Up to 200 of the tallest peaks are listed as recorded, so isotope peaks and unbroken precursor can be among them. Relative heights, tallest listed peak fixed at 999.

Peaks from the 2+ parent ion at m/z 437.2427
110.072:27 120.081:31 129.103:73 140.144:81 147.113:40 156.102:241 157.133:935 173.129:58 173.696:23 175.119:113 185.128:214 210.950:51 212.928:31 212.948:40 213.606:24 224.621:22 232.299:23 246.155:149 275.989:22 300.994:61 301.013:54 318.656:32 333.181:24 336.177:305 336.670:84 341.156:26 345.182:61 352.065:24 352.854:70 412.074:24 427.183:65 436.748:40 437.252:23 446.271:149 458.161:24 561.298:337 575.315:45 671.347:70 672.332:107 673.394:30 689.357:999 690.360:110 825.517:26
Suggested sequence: AIQDK[Lactyl]AR
P(correct): 90%
Could also be: none found
Modified residues: lactylation on K5; Molecular formula: C36H64N12O13; Calculated monoisotopic mass: 872.4716 Da; Precursor mass error: -0.8 ppm; Bond coverage: 5 of 6; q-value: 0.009; Residues whose order the peaks leave open: A1-I2
Assigned peaks:
* 157.133 = a2+
* 175.119 = y1+
* 185.128 = b2+
* 246.155 = y2+
* 336.177 = y5-H2O++
* 336.670 = y5-NH3++
* 345.182 = y5++
* 446.271 = y3+
* 561.298 = y4+
* 671.347 = y5-H2O+
* 672.332 = y5-NH3+
* 689.357 = y5+
* 690.360 = y5+ isotope

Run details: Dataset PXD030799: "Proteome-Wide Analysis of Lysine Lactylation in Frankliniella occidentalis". The sample under study is from Frankliniella sp. BIOUG14947-G11. Recorded for this sample: material: whole insect; extract: anti-lactyllysine immunoaffinity enrichment. The peptides result from digestion with trypsin. These are HCD spectra acquired on Q Exactive HF.